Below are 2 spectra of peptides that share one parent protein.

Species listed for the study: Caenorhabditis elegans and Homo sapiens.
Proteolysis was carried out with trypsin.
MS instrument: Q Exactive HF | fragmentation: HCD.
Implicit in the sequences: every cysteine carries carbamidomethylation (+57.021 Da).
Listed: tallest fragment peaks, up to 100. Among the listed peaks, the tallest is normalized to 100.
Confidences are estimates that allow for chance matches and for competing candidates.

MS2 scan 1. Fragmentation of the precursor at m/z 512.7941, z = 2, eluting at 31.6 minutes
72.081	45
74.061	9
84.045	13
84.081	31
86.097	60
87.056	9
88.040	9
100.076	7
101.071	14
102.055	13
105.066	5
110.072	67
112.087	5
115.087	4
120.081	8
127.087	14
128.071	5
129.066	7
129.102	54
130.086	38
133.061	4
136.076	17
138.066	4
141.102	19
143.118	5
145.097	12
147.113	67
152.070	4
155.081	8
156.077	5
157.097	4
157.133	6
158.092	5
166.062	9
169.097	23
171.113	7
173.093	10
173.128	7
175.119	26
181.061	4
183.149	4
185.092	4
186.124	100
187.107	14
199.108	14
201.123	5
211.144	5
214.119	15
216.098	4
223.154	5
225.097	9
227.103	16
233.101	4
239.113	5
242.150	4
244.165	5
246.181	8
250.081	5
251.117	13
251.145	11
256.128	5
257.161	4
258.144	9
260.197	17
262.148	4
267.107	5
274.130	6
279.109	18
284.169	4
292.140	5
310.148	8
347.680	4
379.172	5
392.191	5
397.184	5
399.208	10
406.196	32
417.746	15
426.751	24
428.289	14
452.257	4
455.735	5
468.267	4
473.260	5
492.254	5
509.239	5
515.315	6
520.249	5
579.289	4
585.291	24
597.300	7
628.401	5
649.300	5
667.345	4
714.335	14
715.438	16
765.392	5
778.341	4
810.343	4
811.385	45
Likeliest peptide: ATHSLSPALK (confidence 0.99)
Peak annotations:
immonium T 74.061
immonium K-NH3 84.081
immonium L/I 86.097
immonium H 110.072
y1-H2O 129.102
y1-NH3 130.086
a2 145.097
y1 147.113
b2-H2O 155.081
b2 173.093
int(SPA) 256.128
y2 260.197
b3-H2O 292.140
b3 310.148
b7^2 347.680
b4-H2O 379.172
b4 397.184
y8-H2O^2 417.746
y8^2 426.751
y4 428.289
y9-H2O^2 468.267
b5-H2O 492.254
y5 515.315
b6-H2O 579.289
b6 597.300
y6 628.401
y7 715.438
b8 765.392

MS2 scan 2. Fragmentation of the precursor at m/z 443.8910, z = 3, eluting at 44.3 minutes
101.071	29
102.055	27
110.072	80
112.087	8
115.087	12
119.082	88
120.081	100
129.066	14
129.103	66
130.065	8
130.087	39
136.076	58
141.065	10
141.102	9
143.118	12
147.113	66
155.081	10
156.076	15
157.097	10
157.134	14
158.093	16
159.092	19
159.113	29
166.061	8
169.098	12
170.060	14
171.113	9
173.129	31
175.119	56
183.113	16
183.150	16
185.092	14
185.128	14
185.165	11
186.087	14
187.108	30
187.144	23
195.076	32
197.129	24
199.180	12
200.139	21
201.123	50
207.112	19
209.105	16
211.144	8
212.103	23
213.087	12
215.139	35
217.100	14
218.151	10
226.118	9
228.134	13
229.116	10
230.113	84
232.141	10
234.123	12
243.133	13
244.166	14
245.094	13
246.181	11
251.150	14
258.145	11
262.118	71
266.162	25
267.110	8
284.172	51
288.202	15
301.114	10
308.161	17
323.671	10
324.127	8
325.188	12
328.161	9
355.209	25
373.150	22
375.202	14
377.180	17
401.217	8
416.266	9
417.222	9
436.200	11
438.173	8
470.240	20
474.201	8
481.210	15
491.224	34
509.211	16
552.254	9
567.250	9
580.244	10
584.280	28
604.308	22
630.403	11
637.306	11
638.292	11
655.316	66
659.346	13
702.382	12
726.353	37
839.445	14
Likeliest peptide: TQFNLAANDAHK (confidence 0.99)
Peak annotations:
immonium Q 101.071
immonium H 110.072
immonium F 120.081
y1-H2O 129.103
y1-NH3 130.087
y1 147.113
b2-H2O 212.103
b2-NH3 213.087
b2 230.113
y2-H2O 266.162
y2 284.172
int(AND) 301.114
y6^2 328.161
y3 355.209
int(FNL) 375.202
b3 377.180
int(NDAH) 438.173
y4 470.240
b4-NH3 474.201
b4 491.224
y5-NH3 567.250
y5 584.280
b5 604.308
y6-H2O 637.306
y6-NH3 638.292
y6 655.316
y7 726.353

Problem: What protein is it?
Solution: Probable voltage-dependent anion-selective channel (vdac-1, Q21752, Caenorhabditis elegans).

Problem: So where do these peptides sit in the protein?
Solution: ATHSLSPALK (247-256), TQFNLAANDAHK (261-272).

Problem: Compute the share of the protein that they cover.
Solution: The sequence coverage is 22 of 283 residues, equal to 8%.